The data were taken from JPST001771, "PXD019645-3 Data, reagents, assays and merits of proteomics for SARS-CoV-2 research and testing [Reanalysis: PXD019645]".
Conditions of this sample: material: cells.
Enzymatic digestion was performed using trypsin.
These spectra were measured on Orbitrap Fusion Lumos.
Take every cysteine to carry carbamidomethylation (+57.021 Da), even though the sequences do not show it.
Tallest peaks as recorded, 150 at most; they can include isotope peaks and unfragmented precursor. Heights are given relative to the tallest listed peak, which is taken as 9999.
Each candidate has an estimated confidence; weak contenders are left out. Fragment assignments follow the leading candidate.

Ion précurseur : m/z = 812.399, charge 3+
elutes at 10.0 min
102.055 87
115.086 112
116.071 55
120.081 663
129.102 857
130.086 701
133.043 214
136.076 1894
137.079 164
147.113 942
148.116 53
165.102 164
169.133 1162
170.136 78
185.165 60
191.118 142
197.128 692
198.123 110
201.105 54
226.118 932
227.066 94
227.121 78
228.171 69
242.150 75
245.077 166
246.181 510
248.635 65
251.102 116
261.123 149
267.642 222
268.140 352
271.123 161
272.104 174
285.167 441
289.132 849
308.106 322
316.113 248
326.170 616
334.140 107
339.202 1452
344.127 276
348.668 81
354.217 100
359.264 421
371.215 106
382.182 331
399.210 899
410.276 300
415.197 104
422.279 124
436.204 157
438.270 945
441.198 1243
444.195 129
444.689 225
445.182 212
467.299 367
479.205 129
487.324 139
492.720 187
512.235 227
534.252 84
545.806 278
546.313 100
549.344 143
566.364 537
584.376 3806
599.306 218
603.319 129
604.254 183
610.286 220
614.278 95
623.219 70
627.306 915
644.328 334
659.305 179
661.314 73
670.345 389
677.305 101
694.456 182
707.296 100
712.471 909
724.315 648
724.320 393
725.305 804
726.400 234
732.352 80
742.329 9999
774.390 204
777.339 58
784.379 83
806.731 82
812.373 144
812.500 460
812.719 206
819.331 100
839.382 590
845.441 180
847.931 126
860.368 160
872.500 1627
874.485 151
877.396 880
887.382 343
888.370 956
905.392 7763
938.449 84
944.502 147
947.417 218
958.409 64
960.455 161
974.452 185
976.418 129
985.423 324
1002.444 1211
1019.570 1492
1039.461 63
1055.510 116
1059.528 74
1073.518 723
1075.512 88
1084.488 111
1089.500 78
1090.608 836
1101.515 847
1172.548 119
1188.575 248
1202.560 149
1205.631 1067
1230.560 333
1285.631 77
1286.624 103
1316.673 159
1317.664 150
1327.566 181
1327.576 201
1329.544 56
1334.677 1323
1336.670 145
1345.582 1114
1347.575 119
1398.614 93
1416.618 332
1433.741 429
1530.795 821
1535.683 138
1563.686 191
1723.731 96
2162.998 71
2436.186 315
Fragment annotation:
742.329 b6
905.392 b7
584.376 y5
136.076 Y immonium
872.500 y7
1019.570 y8
339.202 internal PQL
1334.677 y11
441.198 internal PVED
1002.444 b8
169.133 internal PV-CO
1345.582 b11
1205.631 y10
888.370 b7-NH3
438.270 internal PQLV
147.113 y1
226.118 internal PQ
627.306 b5
712.471 y6
399.210 b3
877.396 a7
129.102 y1-H2O
289.132 internal CK
1101.515 b9
1090.608 y9
1530.795 y13
725.305 b6-NH3
1073.518 a9
130.086 y1-NH3
197.128 internal PV
120.081 F immonium
326.170 internal PVE
246.181 y2
285.167 b2
1433.741 y12
359.264 y3
724.320 b6-H2O
467.299 internal KPQL
268.140 b2-NH3
887.382 b7-H2O
1230.560 b10
1416.618 b12
382.182 b3-NH3
985.423 b8-NH3
308.106 internal FC
545.806 y9²⁺
344.127 internal PMD
316.113 internal EDA
512.235 internal PVEDA
444.689 b7-NH3²⁺
599.306 a5
133.043 C(cam) immonium
1327.576 b11-H2O
1563.686 b13
492.720 b8-H2O²⁺
974.452 a8
659.305 internal PVEDAF
245.077 internal ED
137.079 Y immonium iso1
1316.673 y11-H2O
436.204 internal FCK
261.123 internal YP
1202.560 a10
487.324 y4
1535.683 a13
603.319 y10²⁺
444.195 b7-H2O²⁺
1084.488 b9-NH3
198.123 internal PQ-CO
334.140 internal DAF
371.215 a3
1723.731 b14
227.066 internal ED-H2O
1398.614 b12-H2O
102.055 E immonium
227.121 internal PQ iso1
170.136 internal PV-CO iso1
242.150 internal QL
228.171 y2-H2O
248.635 b4²⁺
148.116 y1 iso1
Rank 1: QRNPMDYPVEDAFCKPQLVK [99%]
Calculated mass: 2434.1773 Da
Explained intensity: 84%
Cleavages seen: 18 of 19
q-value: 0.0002
Neutral mass: 2434.175 Da